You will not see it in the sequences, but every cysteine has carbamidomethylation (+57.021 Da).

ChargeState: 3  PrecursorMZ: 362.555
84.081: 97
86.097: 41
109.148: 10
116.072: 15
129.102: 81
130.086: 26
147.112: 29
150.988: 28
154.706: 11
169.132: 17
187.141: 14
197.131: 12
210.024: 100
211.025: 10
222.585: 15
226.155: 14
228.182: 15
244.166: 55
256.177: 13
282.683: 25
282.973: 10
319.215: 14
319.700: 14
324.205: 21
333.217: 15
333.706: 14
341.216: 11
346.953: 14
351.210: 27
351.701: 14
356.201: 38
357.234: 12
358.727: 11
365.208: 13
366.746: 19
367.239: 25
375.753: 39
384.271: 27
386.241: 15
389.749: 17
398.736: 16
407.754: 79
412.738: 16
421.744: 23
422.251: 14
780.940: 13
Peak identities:
mz,ion
147.112,y1 +K
244.166,y2 +P
351.701,y6++
256.177,b2 +RV
384.271,b3 +K
365.208,b6++ +PM[Oxidation]T
421.744,b7++ +L
129.102,y1-H2O
130.086,y1-NH3
226.155,y2-H2O
367.239,b3-NH3
356.201,b6-H2O++
412.738,b7-H2O++
228.182,a2
84.081,K-NH3 immonium
86.097,L/I immonium
Proposed peptide: RVKPM[Oxidation]TLPK, very strong
PTMs: oxidation on M5
Elemental formula: C48H88N14O12S
Calculated monoisotopic mass: 1084.6427 Da
Intensity explained: 46%
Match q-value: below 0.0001
From protein: 3-oxoacyl-[acyl-carrier-protein] synthase 2 (fabF, A0A0H2ZMK1)
Location: 129-137
Precursor neutral mass: 1084.643 Da

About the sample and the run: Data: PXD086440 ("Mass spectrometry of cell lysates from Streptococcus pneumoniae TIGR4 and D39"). Species in the dataset: Streptococcus pneumoniae TIGR4 and Streptococcus pneumoniae D39. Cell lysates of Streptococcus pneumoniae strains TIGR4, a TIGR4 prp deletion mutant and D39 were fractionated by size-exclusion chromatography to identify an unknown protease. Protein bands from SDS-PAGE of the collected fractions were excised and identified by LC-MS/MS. The protease used was trypsin. The instrument in this experiment was Q Exactive HF.